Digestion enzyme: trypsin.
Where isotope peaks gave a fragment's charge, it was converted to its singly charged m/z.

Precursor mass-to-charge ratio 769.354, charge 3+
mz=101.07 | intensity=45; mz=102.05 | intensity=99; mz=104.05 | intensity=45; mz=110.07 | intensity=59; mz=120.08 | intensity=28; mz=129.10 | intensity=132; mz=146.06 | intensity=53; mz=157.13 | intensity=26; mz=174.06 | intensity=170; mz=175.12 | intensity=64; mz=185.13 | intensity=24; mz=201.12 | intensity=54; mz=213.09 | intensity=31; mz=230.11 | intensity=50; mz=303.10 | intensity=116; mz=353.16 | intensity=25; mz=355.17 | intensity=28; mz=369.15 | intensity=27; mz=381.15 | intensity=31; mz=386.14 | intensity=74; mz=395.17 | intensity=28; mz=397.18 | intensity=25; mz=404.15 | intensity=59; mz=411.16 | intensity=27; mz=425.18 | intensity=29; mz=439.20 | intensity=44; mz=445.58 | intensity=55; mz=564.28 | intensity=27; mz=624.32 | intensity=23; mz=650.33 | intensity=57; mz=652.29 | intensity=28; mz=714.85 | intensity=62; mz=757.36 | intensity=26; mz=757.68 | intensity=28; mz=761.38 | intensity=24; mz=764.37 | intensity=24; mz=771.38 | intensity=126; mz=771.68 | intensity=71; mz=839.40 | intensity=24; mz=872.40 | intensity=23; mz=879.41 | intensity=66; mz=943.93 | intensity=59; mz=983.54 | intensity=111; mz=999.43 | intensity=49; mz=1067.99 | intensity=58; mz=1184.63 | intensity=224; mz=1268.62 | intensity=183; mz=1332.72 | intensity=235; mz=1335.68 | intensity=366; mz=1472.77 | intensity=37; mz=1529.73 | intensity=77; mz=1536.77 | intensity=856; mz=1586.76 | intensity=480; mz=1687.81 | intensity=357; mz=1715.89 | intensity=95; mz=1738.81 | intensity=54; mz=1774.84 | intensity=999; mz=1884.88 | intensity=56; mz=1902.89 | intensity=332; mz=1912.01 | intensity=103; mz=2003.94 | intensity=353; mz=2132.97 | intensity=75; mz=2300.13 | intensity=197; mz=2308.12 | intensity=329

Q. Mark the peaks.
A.
m/z 1774.84: y17
m/z 1586.76: y15
m/z 1687.81: y16
m/z 2003.94: y19
m/z 1902.89: y18
m/z 1184.63: y11
m/z 174.06: b1
m/z 303.10: b2
m/z 102.05: imm(E)
m/z 1529.73: y14
m/z 2132.97: y20
m/z 386.14: b3-H2O
m/z 879.41: y17-NH3++
m/z 175.12: y1
m/z 714.85: y13++
m/z 404.15: b3
m/z 110.07: imm(H)
m/z 650.33: y12++
m/z 1884.88: y18-H2O
m/z 201.12: VT internal
m/z 146.06: a1
m/z 230.11: TQ internal
m/z 104.05: imm(M)
m/z 101.07: imm(Q)
m/z 120.08: imm(F)

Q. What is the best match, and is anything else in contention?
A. (ac)-METQSTGTEDGFTPVTHRGGR (prob. 0.99)

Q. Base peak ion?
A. At m/z 1774.84: y17, corresponding to the last 17 residues (STGTEDGFTPVTHRGGR), charge 1+.